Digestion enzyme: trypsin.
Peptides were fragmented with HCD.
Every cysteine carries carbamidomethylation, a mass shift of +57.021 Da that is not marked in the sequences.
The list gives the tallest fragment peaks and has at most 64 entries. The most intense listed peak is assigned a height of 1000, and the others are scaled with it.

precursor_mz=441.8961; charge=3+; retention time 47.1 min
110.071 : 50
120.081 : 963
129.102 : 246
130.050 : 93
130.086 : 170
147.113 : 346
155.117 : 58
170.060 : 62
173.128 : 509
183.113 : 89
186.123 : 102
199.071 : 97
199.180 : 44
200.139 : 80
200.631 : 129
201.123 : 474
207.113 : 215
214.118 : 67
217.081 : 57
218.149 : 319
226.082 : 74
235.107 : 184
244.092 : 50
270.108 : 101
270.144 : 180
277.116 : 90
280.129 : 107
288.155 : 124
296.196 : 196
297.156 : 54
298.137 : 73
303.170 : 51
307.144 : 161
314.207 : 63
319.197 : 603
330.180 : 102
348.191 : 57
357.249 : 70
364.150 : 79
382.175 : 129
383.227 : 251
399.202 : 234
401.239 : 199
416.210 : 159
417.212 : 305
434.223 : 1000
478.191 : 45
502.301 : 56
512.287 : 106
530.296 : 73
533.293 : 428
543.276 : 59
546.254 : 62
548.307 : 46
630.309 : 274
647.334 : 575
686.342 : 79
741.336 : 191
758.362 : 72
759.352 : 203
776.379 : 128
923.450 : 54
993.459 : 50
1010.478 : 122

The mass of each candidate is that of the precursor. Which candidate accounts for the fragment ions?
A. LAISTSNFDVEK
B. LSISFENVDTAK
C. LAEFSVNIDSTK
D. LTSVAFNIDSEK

It is B, LSISFENVDTAK. Match counts for b and y ions: 1 for A, 13 for B, 2 for C and 3 for D.

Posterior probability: 99%
Matched peaks:
y4	434.223
F immonium	120.081
y3	319.197
y6	647.334
a2	173.128
b2	201.123
y5	533.293
y1	147.113
y2	218.149
y6-NH3	630.309
b4-H2O	383.227
y1-H2O	129.102
internal SF-CO	207.113
y7-NH3	759.352
b4	401.239
b3-H2O	296.196
internal SF	235.107
internal SIS-H2O	270.144
y1-NH3	130.086
y4-H2O	416.210
y7	776.379
internal SIS	288.155
y9	1010.478
internal NV-CO	186.123
internal ISF-H2O	330.180
internal DT-H2O	199.071
internal FE	277.116
b2-H2O	183.113
y2-H2O	200.139
internal SFE	364.150
internal EN-H2O	226.082
b5-H2O	530.296
y7-H2O	758.362
internal NV	214.118
b3	314.207
internal DT	217.081
internal ISF	348.191
y8	923.450
y9-NH3	993.459
internal EN	244.092
b5	548.307
internal SFEN	478.191